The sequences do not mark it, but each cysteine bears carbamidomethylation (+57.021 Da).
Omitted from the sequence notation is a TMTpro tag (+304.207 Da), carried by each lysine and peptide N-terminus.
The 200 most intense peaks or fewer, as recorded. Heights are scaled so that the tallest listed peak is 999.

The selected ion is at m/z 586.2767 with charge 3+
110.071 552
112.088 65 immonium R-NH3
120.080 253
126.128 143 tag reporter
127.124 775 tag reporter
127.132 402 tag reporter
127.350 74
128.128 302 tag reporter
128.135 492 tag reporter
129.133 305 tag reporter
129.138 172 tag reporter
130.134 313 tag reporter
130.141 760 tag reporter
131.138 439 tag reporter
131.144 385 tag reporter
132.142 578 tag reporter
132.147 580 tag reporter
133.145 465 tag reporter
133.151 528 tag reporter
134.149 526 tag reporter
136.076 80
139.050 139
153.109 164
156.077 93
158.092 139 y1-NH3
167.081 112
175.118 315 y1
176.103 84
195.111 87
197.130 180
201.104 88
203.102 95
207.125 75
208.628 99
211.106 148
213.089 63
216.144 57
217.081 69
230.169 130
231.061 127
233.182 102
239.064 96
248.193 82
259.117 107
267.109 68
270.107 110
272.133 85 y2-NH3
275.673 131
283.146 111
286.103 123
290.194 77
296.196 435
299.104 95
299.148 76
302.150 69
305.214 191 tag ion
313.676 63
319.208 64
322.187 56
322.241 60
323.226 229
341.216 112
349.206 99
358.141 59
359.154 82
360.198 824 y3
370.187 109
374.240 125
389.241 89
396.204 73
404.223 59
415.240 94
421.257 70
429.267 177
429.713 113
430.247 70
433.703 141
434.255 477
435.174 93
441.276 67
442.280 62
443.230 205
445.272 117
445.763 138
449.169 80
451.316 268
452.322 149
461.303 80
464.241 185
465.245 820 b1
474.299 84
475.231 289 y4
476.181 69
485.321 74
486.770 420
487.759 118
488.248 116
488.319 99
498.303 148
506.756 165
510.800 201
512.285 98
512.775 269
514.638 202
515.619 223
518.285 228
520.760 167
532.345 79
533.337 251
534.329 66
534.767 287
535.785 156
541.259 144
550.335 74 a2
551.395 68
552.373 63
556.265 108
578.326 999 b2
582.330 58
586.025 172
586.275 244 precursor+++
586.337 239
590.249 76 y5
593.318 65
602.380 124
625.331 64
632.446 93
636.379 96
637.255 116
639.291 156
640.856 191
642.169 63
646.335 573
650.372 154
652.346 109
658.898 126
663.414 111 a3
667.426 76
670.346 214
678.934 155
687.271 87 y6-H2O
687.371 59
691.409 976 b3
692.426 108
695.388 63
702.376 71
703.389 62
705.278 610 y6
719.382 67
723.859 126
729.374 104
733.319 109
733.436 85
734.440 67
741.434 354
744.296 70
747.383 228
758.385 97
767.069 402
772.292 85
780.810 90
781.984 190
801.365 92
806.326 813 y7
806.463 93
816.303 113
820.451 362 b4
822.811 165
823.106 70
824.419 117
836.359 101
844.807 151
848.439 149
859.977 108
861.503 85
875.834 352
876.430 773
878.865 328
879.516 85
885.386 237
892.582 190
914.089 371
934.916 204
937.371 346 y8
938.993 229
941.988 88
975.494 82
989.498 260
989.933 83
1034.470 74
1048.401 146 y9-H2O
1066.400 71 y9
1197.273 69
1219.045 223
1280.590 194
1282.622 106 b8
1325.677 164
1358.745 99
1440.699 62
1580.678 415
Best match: CLLEMTDDDANR
Confidence in the match: near certain, 99%
Mods: only the fixed ones
Monoisotopic mass: 1755.8092 Da
Intensity explained: 39%
Bonds covered: 10 of 11
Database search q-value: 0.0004
Protein match: Focadhesin (FOCAD, Q5VW36)
Residues: 1559-1570
Protein's organism: Homo sapiens
Neutral mass: 1755.808 Da

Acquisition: Organism(s): Homo sapiens. Urea lysis, LysC/trypsin digestion, HLB desalting, TMT labelling with a pooled internal standard per batch, high-pH reversed-phase offline fractionation, nano C18 180-min gradient, data-dependent HCD MS/MS on Orbitrap Astral. Protease: trypsin. Precursors were fragmented using HCD; instrument: Orbitrap Astral.